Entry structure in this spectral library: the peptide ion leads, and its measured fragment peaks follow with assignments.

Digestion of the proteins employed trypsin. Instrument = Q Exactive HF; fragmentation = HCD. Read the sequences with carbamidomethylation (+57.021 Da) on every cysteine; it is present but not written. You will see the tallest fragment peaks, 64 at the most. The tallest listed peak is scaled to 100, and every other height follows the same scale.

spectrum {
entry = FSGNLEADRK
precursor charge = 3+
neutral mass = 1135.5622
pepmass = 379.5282
Product m/z  Abund  ion
102.055  10  E immonium
103.054  5
104.053  13
110.071  12
116.071  2
120.081  100  F immonium
127.051  2  int. SG-H2O
129.102  23  y1-H2O
130.050  2
130.086  6  y1-NH3
131.082  2
136.076  24
145.061  2  int. SG
147.112  15  y1
155.045  2
156.076  2
162.091  6
171.112  2
172.072  8  int. GN
173.092  9
173.128  7
175.119  11
181.097  2
187.144  6
200.138  2
201.123  2
207.112  9  a2
215.139  6  int. LE-CO
217.137  2
235.107  2  b2
243.134  2  int. LE
251.047  7
253.093  2
259.103  9  int. SGN
275.101  3
286.150  2
292.128  5  b3
303.214  7  y2
321.651  2
328.210  5
349.209  2
361.181  6
365.162  3
383.202  5
389.689  7
418.238  5  y3
423.225  3  y7^2
447.201  2
451.739  2  y8^2
452.233  3
471.202  7
471.265  2  y4-H2O
486.748  2
489.276  22  y4
490.222  2
495.253  8  y9^2
502.246  3
503.745  3
546.321  5
560.315  7
600.307  3  y5-H2O
603.305  2
618.321  18  y5
731.403  6  y6
}
Estimated probability: 99%